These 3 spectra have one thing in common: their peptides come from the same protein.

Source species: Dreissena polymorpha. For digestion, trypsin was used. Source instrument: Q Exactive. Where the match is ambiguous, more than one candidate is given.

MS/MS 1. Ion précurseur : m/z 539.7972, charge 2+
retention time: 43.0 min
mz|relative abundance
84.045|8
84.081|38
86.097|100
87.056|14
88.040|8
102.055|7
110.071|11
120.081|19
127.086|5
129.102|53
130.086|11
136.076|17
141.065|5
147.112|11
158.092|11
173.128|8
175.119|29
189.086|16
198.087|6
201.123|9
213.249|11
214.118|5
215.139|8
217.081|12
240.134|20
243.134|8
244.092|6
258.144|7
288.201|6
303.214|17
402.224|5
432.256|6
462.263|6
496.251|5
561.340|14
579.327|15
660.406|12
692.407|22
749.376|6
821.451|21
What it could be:
- GSLELFEKR (very high)
Peak annotations: immonium L/I 86.097, immonium K-NH3 84.081, y1 175.119, y5 692.407, y6 821.451, b3-H2O 240.134, immonium F 120.081, y2 303.214, y4 579.327, y1-NH3 158.092, SL internal 201.123, LE-CO internal 215.139, immonium E-H2O 84.045, LE internal 243.134, SL-CO internal 173.128, immonium E 102.055, b3 258.144, y3 432.256, y6-H2O²⁺ 402.224

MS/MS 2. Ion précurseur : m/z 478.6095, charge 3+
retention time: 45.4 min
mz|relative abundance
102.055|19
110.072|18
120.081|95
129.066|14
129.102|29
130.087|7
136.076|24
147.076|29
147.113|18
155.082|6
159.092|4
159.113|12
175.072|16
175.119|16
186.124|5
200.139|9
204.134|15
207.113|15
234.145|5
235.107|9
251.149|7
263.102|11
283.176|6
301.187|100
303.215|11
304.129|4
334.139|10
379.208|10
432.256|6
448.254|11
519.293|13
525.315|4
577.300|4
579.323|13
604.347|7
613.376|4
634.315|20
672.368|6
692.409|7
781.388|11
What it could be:
- NLKGSLELFEKR (very high)
Peak annotations: immonium F 120.081, immonium E 102.055, y1 175.119, y4 579.323, y2 303.215, a2 200.139, y5 692.409, y3 432.256
Likely co-fragmented peptide: SSFDAFPGK [z=2] - y1 147.113, b2 175.072, y2 204.134, y3 301.187, y4 448.254, y5 519.293, y6 634.315, y7 781.388

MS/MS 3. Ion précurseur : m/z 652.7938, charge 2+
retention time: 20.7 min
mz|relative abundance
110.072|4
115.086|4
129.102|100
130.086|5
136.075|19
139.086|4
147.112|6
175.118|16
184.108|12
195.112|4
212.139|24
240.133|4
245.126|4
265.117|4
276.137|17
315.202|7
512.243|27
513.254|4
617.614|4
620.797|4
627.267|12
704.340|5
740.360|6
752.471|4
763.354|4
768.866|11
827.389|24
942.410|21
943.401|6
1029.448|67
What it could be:
- M(ox)KSDSLDSYSR (very high)
Peak annotations: y9 1029.448, y4 512.243, y7 827.389, b2-CH4SO 212.139, y8 942.410, immonium Y 136.075, b2 276.137, y1 175.118, y5 627.267, y6 740.360, y2-NH3 245.126

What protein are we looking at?
glutathione transferase (DPMN_000426, A0A9D4MI44).

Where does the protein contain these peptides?
NLKGSLELFEKR (104-115), GSLELFEKR (107-115), MKSDSLDSYSR (144-154).

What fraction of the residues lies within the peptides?
Covered residues: 23/190 (12%).